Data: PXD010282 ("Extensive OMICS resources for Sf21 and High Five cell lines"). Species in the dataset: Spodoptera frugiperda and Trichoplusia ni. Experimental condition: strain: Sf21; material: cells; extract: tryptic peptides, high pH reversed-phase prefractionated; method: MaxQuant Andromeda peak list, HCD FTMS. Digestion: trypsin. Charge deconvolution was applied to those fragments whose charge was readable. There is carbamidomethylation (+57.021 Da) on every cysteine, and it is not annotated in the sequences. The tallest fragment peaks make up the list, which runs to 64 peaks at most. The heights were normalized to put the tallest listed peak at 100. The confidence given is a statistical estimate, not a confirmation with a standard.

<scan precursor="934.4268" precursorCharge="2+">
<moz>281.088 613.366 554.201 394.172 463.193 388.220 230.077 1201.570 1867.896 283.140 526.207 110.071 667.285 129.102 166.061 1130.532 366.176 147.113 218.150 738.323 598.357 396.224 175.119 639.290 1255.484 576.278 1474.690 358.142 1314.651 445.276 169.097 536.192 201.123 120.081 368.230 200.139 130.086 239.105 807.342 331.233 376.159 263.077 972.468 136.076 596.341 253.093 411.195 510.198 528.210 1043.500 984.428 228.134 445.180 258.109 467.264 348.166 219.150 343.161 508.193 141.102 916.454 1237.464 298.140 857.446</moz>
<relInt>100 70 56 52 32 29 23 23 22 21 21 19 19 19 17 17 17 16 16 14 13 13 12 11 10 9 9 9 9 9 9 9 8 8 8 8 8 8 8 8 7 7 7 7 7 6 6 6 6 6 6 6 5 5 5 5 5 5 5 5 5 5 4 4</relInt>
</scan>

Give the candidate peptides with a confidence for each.
[+27.9949]-HDLCIASADEDPANIAK
Reliability: 0.90

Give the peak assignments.
110.071 -> imm. H | 129.102 -> y1-H2O | 130.086 -> y1-NH3 | 141.102 -> int. PA-CO | 147.113 -> y1 | 166.061 -> b1 | 169.097 -> int. PA | 200.139 -> y2-H2O | 201.123 -> y2-NH3 | 218.150 -> y2 | 228.134 -> int. NI | 253.093 -> a2 | 263.077 -> b2-H2O | 281.088 -> b2 | 283.140 -> int. PAN | 331.233 -> y3 | 366.176 -> a3 | 376.159 -> b3-H2O | 394.172 -> b3 | 396.224 -> int. PANI | 445.276 -> y4 | 467.264 -> int. PANIA | 526.207 -> a4 | 536.192 -> b4-H2O | 554.201 -> b4 | 596.341 -> y6-NH3 | 613.366 -> y6 | 639.290 -> a5 | 667.285 -> b5 | 738.323 -> b6 | 807.342 -> b7-H2O | 972.468 -> y9 | 1043.500 -> y10 | 1130.532 -> y11 | 1201.570 -> y12 | 1255.484 -> b11 | 1314.651 -> y13 | 1474.690 -> y14